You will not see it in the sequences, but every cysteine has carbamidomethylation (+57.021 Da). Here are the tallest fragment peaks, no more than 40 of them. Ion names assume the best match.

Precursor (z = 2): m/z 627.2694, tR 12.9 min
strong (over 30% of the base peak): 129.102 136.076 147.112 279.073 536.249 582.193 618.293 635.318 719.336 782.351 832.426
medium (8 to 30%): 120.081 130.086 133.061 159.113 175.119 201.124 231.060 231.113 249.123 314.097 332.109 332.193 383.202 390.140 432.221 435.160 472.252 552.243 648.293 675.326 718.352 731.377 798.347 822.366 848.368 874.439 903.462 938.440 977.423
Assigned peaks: 120.081 = imm. F, 175.119 = y1, 249.123 = a2, 432.221 = y4, 648.293 = y6, 719.336 = y7, 848.368 = y8, 977.423 = y9
Hits:
1) EFEEATDGAER: firm, 99%
Theoretical neutral mass: 1252.5208 Da
Mass error: +2.8 ppm

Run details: The proteins underwent trypsin digestion. The fragmentation method was HCD.